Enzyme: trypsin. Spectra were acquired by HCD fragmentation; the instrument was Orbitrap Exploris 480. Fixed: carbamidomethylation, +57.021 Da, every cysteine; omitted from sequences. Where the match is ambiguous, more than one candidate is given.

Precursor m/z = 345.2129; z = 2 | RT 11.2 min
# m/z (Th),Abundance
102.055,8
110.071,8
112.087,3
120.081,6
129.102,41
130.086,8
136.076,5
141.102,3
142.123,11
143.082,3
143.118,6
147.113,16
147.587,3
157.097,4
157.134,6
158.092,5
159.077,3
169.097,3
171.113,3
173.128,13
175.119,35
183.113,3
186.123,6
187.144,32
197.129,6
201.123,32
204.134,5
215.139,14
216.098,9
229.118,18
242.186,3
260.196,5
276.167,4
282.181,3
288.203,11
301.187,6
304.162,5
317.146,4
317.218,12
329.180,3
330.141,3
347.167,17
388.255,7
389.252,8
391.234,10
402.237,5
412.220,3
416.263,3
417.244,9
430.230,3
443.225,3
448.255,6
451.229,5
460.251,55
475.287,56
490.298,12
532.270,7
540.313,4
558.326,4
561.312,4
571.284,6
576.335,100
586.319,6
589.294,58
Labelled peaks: y1-H2O = 129.102, y1-NH3 = 130.086, y1 = 147.113, a2 = 187.144, b2-H2O = 197.129, b2 = 215.139, int SAG = 216.098, y2-H2O = 242.186, y2 = 260.196, int TSAG = 317.146, y3 = 317.218, int SAGL = 329.180, y4 = 388.255, a5 = 402.237, b5-H2O = 412.220, b5 = 430.230, y5 = 475.287, y6-H2O = 558.326, y6 = 576.335
Top candidate: ITSAGLK
Assignment confidence: 99%
Molecular formula: C30H56N8O10
Calculated monoisotopic mass: 688.4119 Da
Error: -1.0 ppm
Share of listed intensity explained: 43%
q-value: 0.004